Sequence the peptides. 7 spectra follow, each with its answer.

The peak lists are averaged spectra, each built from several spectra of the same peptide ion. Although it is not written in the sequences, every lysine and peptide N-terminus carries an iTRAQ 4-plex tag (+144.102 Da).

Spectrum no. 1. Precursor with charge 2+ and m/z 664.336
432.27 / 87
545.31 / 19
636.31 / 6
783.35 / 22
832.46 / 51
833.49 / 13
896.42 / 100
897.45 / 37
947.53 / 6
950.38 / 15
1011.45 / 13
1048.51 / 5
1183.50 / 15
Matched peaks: y_5 at 783.35, y_6 at 896.42, y_7 at 1011.45, b_3 at 432.27, b_4 at 545.31, b_7 at 950.38, y_4-H2O at 636.31, y_6 13C at 897.45
Top hit: ATN(deam)LEM(ox)ESK (near certain, 99%)
Formula: C49[13C]6H94N12[15N]2O21S

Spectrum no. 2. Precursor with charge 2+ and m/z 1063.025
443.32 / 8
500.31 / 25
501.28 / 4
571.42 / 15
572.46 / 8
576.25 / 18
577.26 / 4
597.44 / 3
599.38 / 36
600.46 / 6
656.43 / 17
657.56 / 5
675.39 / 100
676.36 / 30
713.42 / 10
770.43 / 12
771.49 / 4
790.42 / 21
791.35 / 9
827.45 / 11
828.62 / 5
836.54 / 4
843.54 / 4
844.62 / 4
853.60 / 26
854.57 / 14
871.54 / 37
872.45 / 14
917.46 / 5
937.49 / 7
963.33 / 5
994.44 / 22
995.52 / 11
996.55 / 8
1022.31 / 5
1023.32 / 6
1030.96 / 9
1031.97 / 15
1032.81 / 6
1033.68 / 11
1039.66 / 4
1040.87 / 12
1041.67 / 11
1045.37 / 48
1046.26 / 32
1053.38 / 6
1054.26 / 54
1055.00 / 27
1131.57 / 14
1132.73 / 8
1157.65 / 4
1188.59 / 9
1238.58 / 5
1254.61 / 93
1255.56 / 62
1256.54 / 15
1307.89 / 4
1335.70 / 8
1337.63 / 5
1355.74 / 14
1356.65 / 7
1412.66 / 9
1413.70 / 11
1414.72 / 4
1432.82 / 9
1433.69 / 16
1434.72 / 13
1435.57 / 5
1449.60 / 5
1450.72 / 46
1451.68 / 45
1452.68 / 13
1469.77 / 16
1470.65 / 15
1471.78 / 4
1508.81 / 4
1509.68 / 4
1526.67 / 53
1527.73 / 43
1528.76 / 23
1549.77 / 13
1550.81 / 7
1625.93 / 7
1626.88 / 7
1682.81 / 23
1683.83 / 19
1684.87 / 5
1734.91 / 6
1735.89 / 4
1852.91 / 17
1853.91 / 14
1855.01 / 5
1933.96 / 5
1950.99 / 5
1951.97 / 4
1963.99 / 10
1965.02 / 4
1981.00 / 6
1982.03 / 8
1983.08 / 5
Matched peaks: y_5 at 576.25, y_6 at 675.39, y_7 at 790.42, y_8 at 937.49, y_9 at 994.44, y_10 at 1157.65, y_11 at 1254.61, y_12 at 1355.74, y_13 at 1412.66, y_14 at 1469.77, y_15 at 1526.67, y_16 at 1625.93, y_17 at 1682.81, y_19 at 1852.91, b_3 at 443.32, b_4 at 500.31, b_5 at 599.38, b_6 at 656.43, b_7 at 713.42, b_8 at 770.43, b_9 at 871.54, b_11 at 1131.57, b_12 at 1188.59, b_13 at 1335.70, b_14 at 1450.72, b_15 at 1549.77, b_17 at 1734.91, b_19 at 1950.99, y_12-H2O at 1337.63, y_15-H2O at 1508.81, b_9-H2O at 853.60, b_14-H2O at 1432.82, b_14-NH3 at 1433.69, b_19-NH3 at 1933.96, a_5 at 571.42, a_9 at 843.54, precursor-H2O++ at 1054.26, precursor-NH3++ at 1055.00, y_5 13C at 577.26, b_5 13C at 600.46, b_6 13C at 657.56, y_6 13C at 676.36, b_8 13C at 771.49, y_7 13C at 791.35, b_9 13C at 872.45, y_9 13C at 995.52, b_11 13C at 1132.73, y_11 13C at 1255.56, y_12 13C at 1356.65, b_14-NH3 13C at 1434.72, b_14 13C at 1451.68, y_14 13C at 1470.65, y_15 13C at 1527.73, b_15 13C at 1550.81, y_16 13C at 1626.88, y_17 13C at 1683.83, b_17 13C at 1735.89, y_19 13C at 1853.91, b_19 13C at 1951.97
Top hit: QGLGVGGGTPYGFDVGQSER (near certain, 99%)
Formula: C89[13C]3H141N26[15N]O31

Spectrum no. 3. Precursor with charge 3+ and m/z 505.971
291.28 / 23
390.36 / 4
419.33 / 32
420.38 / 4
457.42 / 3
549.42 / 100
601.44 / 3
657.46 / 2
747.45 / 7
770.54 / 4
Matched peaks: y_1 at 291.28, y_2 at 419.33, y_5 at 747.45, b_9++ at 549.42, y_4-NH3 at 601.44, y_2 13C at 420.38
Top hit: IPTVTIEQAQK (very likely, 90%)
Formula: C62[13C]6H118N16[15N]2O20

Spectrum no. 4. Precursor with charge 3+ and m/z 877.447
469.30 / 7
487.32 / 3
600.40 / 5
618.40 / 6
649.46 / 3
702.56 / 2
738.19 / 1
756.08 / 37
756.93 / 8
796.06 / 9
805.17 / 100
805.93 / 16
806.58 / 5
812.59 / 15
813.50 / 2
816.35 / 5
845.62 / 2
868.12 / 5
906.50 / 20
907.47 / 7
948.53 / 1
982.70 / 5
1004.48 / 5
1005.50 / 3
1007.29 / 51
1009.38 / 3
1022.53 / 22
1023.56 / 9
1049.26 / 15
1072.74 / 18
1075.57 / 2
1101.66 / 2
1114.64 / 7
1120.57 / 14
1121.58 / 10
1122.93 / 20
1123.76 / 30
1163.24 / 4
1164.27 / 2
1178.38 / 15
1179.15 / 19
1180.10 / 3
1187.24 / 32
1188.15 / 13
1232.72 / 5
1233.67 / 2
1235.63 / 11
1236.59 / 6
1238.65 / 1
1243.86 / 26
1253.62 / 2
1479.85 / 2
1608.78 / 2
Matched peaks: y_5 at 649.46, y_8 at 906.50, y_10 at 1120.57, y_11 at 1235.63, y_13 at 1608.78, y_13++ at 805.17, y_17++ at 1007.29, y_18++ at 1072.74, y_19++ at 1122.93, y_20++ at 1187.24, b_3 at 487.32, b_4 at 618.40, b_8 at 1022.53, b_11++ at 756.08, b_12++ at 812.59, b_17++ at 1049.26, b_19++ at 1163.24, y_13-H2O++ at 796.06, y_20-H2O++ at 1178.38, b_3-H2O at 469.30, b_4-H2O at 600.40, b_8-H2O at 1004.48, b_16-H2O++ at 982.70, b_8 13C at 1023.56, y_10 13C at 1121.58, y_11 13C at 1236.59
Top hit: IQTMTTSDTKDITGTVDEVMR (near certain, 99%)
Formula: C103[13C]6H188N28[15N]2O40S2

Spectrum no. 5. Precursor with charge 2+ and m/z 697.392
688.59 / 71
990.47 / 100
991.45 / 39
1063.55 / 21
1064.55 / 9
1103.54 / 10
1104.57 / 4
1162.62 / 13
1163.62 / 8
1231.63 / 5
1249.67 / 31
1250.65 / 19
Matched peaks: y_9 at 1063.55, y_10 at 1162.62, b_9 at 990.47, b_10 at 1103.54, precursor-H2O++ at 688.59, b_9 13C at 991.45, y_9 13C at 1064.55, b_10 13C at 1104.57, y_10 13C at 1163.62
Top hit: SVGDLTSADLK (very likely, 90%)
Formula: C54[13C]6H104N14[15N]2O21

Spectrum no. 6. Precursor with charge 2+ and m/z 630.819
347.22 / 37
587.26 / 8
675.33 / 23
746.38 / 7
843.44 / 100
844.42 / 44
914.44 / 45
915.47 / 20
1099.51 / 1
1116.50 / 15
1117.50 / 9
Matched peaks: y_6 at 675.33, y_7 at 746.38, y_8 at 843.44, y_9 at 914.44, b_2 at 347.22, y_8 13C at 844.42, y_9 13C at 915.47
Top hit: SDAPAPTSQSR (very likely, 90%)
Formula: C48[13C]3H85N16[15N]O20

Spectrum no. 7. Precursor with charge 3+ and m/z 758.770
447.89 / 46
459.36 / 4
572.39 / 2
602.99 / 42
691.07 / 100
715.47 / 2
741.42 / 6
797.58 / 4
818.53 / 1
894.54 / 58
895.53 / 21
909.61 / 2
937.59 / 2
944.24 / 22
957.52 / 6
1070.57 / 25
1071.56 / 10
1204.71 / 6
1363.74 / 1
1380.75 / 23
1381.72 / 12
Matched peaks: y_3 at 459.36, y_4 at 572.39, y_6 at 797.58, y_7 at 894.54, y_7++ at 447.89, y_10 at 1204.71, y_10++ at 602.99, b_8 at 957.52, b_9 at 1070.57, b_12 at 1380.75, b_12++ at 691.07, b_17++ at 944.24, y_7 13C at 895.53, b_9 13C at 1071.56, b_12 13C at 1381.72
Top hit: VAEPLTSDLPNVPPQLAPK (very likely, 90%)
Formula: C98[13C]6H172N24[15N]2O30

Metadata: Species of origin: Arabidopsis thaliana. Method used for fragmentation: CID. Fragment tolerance: 0.5 m/z.